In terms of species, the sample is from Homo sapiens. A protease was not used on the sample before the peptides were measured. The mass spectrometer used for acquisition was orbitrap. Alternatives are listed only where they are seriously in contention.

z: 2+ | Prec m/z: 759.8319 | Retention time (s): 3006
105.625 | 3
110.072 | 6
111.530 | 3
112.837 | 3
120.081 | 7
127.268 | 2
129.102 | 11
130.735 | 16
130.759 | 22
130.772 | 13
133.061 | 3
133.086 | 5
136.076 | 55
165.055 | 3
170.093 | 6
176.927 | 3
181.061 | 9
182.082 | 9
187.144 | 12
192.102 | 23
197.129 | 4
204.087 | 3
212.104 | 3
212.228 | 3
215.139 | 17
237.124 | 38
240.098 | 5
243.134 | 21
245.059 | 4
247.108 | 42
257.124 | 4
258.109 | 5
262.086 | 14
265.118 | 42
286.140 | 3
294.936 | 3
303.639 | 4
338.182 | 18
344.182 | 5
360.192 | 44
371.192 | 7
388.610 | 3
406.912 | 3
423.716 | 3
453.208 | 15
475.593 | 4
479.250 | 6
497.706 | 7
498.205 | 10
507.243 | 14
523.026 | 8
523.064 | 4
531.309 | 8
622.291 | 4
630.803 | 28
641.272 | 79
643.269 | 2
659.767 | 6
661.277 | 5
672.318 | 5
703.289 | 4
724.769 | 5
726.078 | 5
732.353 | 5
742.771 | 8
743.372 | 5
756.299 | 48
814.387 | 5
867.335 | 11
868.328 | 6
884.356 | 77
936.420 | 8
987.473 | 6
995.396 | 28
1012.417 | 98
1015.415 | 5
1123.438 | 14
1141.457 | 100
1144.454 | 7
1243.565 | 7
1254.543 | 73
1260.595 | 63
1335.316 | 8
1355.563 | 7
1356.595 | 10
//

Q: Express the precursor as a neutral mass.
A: 1517.649 Da [(m/z − 1.00728) × 2].

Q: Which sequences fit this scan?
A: YTLEQQDGMDRY
Certainty: firm

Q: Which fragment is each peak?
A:
136.076	Y immonium
182.082	y1
187.144	TL-CO internal
197.129	TL-H2O internal
215.139	TL internal
237.124	a2
240.098	EQ-H2O internal
243.134	LE internal
247.108	b2-H2O
257.124	QQ internal
258.109	EQ internal
265.118	b2
338.182	y2
344.182	TLE internal
360.192	b3-H2O
371.192	LEQ internal
453.208	y3
479.250	a4
497.706	y8-H2O++
507.243	b4
641.272	y5
756.299	y6
867.335	y7-NH3
884.356	y7
995.396	y8-NH3
1012.417	y8
1123.438	y9-H2O
1141.457	y9
1254.543	y10

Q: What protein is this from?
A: Integrin beta-2 (ITGB2, P05107), residues 674 to 685.

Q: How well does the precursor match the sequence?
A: Calculation gives m/z 759.8301, hence an error of +2.4 ppm.

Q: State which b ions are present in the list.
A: b2 and b4.